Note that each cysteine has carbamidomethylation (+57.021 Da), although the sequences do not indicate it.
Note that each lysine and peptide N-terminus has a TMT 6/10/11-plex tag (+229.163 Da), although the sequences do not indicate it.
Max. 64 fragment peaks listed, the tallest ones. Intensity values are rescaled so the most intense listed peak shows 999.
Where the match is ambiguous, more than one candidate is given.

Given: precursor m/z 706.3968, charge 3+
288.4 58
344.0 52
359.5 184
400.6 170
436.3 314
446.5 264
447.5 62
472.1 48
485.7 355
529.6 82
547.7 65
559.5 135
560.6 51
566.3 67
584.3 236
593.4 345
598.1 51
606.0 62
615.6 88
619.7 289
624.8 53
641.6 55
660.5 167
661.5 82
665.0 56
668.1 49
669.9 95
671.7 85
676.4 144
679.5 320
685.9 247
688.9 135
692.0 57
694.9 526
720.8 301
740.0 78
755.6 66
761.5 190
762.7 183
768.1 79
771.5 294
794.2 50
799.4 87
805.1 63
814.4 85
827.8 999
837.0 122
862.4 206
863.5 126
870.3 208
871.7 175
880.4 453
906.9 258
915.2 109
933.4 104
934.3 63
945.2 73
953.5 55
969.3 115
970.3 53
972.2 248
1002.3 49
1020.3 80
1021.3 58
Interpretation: EQQALAVQSATTTLSALR (prob. 0.99)
Mods: only the fixed ones
Chemical formula: C87[13C]4H158N25[15N]O31
Explained intensity: 41%
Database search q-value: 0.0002
Protein match: E3 ubiquitin-protein ligase HERC2 (HERC2, O95714)
Location: 122-139
Organism: Homo sapiens
Observed mass: 2116.169 Da
Stretches of unproven order: E1-L5, A6-A10, S15-A16
Peaks accounted for:
mz,ion
827.8,b_14-18^2
880.4,y_17^2 or b_15^2
720.8,b_12-18^2
619.7,b_10-18^2
446.5,y_4
972.2,b_17^2
862.4,y_8
761.5,y_7
359.5,y_3 or b_1
660.5,y_6
559.5,y_5
863.5,y_8 isotope
837.0,b_14^2
615.6,y_12-18^2 or b_3
799.4,b_5
661.5,y_6 isotope
447.5,y_4 isotope
288.4,y_2
560.6,y_5 isotope

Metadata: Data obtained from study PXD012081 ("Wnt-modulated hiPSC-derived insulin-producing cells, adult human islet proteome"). The sample was sourced from Homo sapiens. Sample conditions: run type: fraction series; material: hiPSC-derived pancreatic endocrine cells and adult pancreatic islets (mixed in TMT pool); extract: basic pH reversed-phase peptide fraction. Proteins were cut into peptides with trypsin. Which instrument and fragmentation? Orbitrap Fusion and CID. Expect fragment mass errors of up to 0.5 m/z.